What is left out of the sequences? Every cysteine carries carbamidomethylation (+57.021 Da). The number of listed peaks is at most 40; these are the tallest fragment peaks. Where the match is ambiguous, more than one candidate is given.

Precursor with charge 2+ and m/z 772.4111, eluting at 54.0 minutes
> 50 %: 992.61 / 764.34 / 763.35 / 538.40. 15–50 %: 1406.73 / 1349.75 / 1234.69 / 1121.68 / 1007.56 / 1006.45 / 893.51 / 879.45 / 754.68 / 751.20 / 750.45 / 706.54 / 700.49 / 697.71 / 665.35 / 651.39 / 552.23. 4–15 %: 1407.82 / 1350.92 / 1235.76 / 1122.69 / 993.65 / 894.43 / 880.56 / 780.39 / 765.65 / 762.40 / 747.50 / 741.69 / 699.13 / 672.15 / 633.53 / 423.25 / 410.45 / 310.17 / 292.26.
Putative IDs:
#1 HGDLELDILGAQTR(+6) (prob. 0.99)
Mods: a heavy SILAC label on R14; Theoretical neutral mass: 1542.8097 Da; Matched intensity: 69%; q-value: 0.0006; Taxon: Mus musculus
Interpreted peaks: 310.17 b3; 410.45 y3; 423.25 b4; 538.40 y5; 552.23 b5; 651.39 y6; 665.35 b6; 747.50 y7-NH3; 762.40 b7-H2O; 763.35 precursor-H2O++; 780.39 b7; 879.45 y8; 880.56 y8 isotope; 893.51 b8; 894.43 b8 isotope; 992.61 y9; 993.65 y9 isotope; 1006.45 b9; 1007.56 b9 isotope; 1121.68 y10; 1122.69 y10 isotope; 1234.69 y11; 1235.76 y11 isotope; 1349.75 y12; 1350.92 y12 isotope; 1406.73 y13; 1407.82 y13 isotope

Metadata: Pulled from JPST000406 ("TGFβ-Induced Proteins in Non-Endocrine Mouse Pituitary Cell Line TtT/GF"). The sample was prepared from Mus musculus. Sample details: strain: TtT/GF; material: cultured cells; silac mix: vehicle (light) and SB431542 TGFβ receptor I inhibitor (heavy); fraction: fraction 3. Digested with trypsin. Which instrument? LTQ Orbitrap. Expect fragment mass errors of up to 0.5 m/z.